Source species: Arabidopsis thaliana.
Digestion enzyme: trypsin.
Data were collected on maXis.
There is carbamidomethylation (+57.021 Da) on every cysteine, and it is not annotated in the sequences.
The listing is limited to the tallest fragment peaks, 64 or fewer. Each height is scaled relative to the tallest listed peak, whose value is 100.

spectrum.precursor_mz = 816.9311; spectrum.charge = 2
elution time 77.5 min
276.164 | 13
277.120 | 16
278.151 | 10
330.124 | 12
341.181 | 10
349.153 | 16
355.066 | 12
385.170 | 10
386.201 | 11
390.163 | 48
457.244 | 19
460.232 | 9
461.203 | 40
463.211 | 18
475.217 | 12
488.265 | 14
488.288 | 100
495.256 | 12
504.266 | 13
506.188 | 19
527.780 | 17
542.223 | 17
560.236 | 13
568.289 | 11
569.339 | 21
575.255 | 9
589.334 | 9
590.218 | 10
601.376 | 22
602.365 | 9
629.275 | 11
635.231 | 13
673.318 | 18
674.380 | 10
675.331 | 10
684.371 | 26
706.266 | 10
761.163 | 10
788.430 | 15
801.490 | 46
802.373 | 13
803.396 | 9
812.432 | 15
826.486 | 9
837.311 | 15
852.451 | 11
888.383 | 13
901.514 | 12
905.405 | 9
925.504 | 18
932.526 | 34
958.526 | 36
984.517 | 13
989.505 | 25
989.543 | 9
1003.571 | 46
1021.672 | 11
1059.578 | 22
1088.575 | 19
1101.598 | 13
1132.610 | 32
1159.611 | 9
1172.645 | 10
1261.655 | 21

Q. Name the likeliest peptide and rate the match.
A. (ac)-AFEALTGINGDLITR [99%]

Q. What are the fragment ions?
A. 276.164: y2, 674.380: y6, 788.430: y7, 901.514: y8, 958.526: y9, 1059.578: y10, 1172.645: y11, 390.163: b3, 461.203: b4, 675.331: b6, 386.201: y7-NH3(2+)

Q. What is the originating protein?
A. Protein EDS1 (EDS1, Q9SU72), residues 2 to 16 (shared; other genes: 3).

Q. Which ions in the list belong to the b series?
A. b3, b4 and b6.

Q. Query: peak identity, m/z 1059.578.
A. Assignment for m/z 1059.578: y10, i.e. the last 10 residues (TGINGDLITR), charge 1+.